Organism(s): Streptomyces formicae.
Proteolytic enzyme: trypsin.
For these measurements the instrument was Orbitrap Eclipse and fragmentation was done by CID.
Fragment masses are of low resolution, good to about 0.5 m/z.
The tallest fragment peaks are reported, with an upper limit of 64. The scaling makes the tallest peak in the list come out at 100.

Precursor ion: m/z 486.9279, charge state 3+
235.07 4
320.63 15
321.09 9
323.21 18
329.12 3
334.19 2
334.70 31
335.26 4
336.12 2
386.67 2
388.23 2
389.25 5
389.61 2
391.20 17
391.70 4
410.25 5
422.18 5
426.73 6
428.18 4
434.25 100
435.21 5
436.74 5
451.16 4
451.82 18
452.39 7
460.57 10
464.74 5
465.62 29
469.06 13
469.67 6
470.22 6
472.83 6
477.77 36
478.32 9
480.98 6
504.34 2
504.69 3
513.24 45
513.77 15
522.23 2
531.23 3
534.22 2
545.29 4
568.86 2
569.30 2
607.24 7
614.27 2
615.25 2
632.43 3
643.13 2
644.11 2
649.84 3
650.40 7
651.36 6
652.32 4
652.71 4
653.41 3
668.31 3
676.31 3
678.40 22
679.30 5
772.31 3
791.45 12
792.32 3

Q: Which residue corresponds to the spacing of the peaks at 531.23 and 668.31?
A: Peak-to-peak difference 137.08; matches histidine (H), residue mass 137.06.

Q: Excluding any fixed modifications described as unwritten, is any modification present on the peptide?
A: The answer is yes: a TMTpro tag on the N-terminus and oxidation on M8.

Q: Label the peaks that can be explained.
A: 334.70 -> b3^2; 391.20 -> b4^2; 434.25 -> b1; 435.21 -> b1 13C; 513.24 -> y9^2; 531.23 -> b2; 607.24 -> y5; 650.40 -> b3-H2O; 668.31 -> b3; 678.40 -> y6; 679.30 -> y6 13C; 791.45 -> y7; 792.32 -> y7 13C

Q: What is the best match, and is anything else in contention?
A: [+304.2071]-EPHLADAM[+15.9949]VR
Estimated confidence: 0.99

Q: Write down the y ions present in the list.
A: y5, y6, y7 and y9.